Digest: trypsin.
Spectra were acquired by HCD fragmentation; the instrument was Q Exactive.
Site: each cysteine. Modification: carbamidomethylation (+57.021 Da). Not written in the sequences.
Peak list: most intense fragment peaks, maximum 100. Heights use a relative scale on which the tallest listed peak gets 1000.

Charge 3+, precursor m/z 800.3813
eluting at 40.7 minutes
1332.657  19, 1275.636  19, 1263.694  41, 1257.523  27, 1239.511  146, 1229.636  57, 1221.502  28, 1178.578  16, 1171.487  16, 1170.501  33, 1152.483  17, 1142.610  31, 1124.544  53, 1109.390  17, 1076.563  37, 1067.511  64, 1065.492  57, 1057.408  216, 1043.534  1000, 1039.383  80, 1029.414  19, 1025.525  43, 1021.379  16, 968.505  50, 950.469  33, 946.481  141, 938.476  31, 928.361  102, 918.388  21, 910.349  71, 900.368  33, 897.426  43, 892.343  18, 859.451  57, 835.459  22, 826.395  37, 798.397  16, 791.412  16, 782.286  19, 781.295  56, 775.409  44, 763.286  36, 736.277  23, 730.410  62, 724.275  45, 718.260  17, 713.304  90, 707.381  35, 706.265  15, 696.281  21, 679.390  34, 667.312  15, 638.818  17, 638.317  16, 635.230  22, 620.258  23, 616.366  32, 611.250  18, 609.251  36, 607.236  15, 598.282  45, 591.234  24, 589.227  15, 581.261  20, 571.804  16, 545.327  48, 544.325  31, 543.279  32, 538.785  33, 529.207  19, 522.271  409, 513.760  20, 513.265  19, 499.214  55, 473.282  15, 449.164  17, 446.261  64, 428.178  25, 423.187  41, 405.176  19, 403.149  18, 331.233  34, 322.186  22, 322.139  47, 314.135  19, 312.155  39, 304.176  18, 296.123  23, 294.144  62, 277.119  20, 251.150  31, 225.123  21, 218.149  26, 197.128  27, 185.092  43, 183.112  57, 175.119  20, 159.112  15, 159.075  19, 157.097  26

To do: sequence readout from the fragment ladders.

Given a precursor m/z of 800.3813 and a charge of 3+, the neutral mass equals 2398.122 Da.

y-ion series, C-terminus onward, starting at 19.018 (water plus a proton):
y2 218.149: +199.131 = possibly A + K
y3 331.233: +113.084 = L/I
y4 446.261: +115.028 = D
y5 545.327: +99.066 = V
y6 616.366: +71.039 = A
y7 730.410: +114.044 = N
y8 859.451: +129.041 = E
y9 946.481: +87.030 = S
y10 1043.534: +97.053 = P
y11 1142.610: +99.076 = V
y12 1229.636: +87.026 = S
MH+ exceeds the last y ion by 1169.49, corresponding to a gap that this step does not resolve

b ions in order from the N-terminus, measured from a proton (1.007):
b2 159.075: +158.068 = possibly A + S, or G + T
b3 322.139: +163.064 = Y
b4 423.187: +101.048 = T
b? 609.251: +186.064 = possibly W, or A + D, or E + G
b? 724.275: +115.024 = D
b? 781.295: +57.020 = G
b? 928.361: +147.066 = F
b? 1057.408: +129.047 = E
b? 1170.501: +113.093 = L/I
b? 1257.523: +87.022 = S

What the steps support is (158.068 Da)YT(186.064 Da)DGFELSVPSENAVDL(199.131 Da); they leave the rest open. I and L are not distinguished.

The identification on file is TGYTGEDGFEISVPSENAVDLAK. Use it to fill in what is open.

The gap of 158.068 is TG, calculated 158.069.
The gap of 186.064 is GE, calculated 186.064.
The gap of 199.131 is AK, calculated 199.132.
The whole peptide comes to 2398.118 Da, against 2398.122 measured.

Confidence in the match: 99%
Matched peaks: 157.097 -> PS-CO internal, 159.075 -> b2, 185.092 -> PS internal, 197.128 -> VP internal, 218.149 -> y2, 277.119 -> FE internal, 294.144 -> a3, 296.123 -> PSE-H2O internal, 314.135 -> PSE internal, 322.139 -> b3, 331.233 -> y3, 405.176 -> b4-H2O, 423.187 -> b4, 428.178 -> PSEN internal, 446.261 -> y4, 449.164 -> EDGF internal, 499.214 -> PSENA internal, 513.265 -> y10-H2O²⁺, 513.760 -> y10-NH3²⁺, 522.271 -> y10²⁺, 545.327 -> y5, 571.804 -> y11²⁺, 591.234 -> b6-H2O, 598.282 -> PSENAV internal, 609.251 -> b6, 616.366 -> y6, 696.281 -> a7, 706.265 -> b7-H2O, 724.275 -> b7, 730.410 -> y7, 763.286 -> b8-H2O, 781.295 -> b8, 859.451 -> y8, 900.368 -> a9, 910.349 -> b9-H2O, 928.361 -> b9, 946.481 -> y9, 1025.525 -> y10-H2O, 1029.414 -> a10, 1043.534 -> y10, 1057.408 -> b10, 1142.610 -> y11, 1152.483 -> b11-H2O, 1170.501 -> b11, 1229.636 -> y12, 1239.511 -> b12-H2O, 1257.523 -> b12
Apparently also in the isolation window: YRVENLYEGPLDDQYANAIR [z=3] - 175.119 -> y1, 473.282 -> y4, 707.381 -> y6, 775.409 -> b6, 938.476 -> b7, 950.469 -> y8, 1065.492 -> y9, 1067.511 -> b8, 1178.578 -> y10, 1275.636 -> y11, 1332.657 -> y12